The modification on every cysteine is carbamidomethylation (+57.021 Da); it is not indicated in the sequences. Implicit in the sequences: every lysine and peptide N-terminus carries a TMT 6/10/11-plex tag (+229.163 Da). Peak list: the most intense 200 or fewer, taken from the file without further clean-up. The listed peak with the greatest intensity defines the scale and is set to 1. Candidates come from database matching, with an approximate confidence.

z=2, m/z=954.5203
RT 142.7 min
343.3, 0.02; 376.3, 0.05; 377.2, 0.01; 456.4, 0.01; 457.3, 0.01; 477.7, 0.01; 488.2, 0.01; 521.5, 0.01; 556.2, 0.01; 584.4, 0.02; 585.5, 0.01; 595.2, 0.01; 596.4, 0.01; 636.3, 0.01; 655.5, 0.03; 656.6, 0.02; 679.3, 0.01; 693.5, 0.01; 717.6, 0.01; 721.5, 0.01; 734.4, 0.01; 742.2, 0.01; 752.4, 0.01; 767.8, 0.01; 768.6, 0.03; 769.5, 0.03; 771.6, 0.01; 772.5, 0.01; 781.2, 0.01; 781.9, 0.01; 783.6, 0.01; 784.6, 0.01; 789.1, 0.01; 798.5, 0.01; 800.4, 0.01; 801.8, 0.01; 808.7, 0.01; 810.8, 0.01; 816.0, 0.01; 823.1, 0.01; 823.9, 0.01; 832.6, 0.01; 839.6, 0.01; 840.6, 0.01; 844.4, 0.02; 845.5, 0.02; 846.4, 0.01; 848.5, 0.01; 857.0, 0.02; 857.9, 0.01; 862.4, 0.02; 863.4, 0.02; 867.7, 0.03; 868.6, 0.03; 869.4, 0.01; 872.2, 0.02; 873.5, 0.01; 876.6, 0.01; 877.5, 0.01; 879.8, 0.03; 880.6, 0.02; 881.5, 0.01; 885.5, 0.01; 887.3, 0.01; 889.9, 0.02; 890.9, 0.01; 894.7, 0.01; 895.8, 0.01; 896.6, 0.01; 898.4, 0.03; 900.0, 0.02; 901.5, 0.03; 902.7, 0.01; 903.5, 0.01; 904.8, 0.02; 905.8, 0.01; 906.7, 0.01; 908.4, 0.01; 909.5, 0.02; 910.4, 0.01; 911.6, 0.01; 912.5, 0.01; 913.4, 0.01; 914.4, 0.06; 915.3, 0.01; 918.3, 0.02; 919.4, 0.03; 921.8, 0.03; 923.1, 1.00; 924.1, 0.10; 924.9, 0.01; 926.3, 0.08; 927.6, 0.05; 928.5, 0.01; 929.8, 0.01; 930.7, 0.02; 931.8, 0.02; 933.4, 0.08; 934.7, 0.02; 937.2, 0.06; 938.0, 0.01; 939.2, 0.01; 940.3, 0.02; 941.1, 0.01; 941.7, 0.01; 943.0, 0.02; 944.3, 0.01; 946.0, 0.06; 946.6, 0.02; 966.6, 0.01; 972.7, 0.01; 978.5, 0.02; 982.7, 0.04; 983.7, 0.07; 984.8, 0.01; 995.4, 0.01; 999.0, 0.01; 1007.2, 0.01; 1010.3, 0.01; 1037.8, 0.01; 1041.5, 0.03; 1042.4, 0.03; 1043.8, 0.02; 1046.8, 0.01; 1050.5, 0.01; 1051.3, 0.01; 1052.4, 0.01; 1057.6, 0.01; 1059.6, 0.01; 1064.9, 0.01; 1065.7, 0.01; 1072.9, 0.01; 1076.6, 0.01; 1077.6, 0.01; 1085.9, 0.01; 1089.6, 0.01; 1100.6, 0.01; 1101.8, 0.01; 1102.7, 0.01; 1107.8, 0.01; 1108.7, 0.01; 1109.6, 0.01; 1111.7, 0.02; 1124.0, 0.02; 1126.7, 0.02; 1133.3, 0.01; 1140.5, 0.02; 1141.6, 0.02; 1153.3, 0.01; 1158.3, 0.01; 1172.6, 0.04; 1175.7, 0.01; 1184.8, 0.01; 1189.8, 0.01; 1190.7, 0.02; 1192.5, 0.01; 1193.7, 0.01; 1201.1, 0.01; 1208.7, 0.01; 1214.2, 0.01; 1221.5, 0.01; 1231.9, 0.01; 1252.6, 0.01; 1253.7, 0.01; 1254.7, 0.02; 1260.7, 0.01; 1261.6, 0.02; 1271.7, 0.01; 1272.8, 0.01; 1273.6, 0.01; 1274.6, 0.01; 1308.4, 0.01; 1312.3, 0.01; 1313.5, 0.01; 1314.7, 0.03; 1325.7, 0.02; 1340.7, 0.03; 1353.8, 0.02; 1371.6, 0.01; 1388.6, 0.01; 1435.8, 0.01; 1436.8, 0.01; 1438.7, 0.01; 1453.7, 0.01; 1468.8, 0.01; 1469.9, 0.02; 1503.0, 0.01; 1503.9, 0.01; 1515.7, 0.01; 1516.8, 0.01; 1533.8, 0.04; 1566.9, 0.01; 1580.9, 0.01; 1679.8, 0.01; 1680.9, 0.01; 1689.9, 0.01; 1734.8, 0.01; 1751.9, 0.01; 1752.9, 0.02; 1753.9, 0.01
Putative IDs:
1) LLQAIVDQCM[Oxidation]DK (good)
Formula: C76[13C]8H144N18[15N]2O25S2 | Monoisotopic mass: 1907.0262 Da | Explained intensity: 6% | From protein: Serine palmitoyltransferase 1 (Sptlc1, O35704) | Organism: Mus musculus | Observed mass: 1907.026 Da
What each peak is: 376.3 -> y1, 982.7 -> b7, 768.6 -> b5, 867.7 -> b6, 1041.5 -> y6, 655.5 -> b4, 909.5 -> y5-NH3, 377.2 -> y1 iso1, 910.4 -> y5-NH3 iso1

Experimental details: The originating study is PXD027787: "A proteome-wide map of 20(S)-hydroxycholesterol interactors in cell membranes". The sample comes from Mus musculus. Biotinylated probe pulldowns from NIH3T3 cell lysates; on-bead reduction, alkylation and trypsin digestion; C18 stage-tip desalting; TMT6/TMT10 labelling or label-free; Orbitrap Eclipse with real-time search and Q Exactive HF. Digested with trypsin. Fragmentation was carried out by CID. Low-resolution MS/MS; allow 0.5 m/z on fragment masses.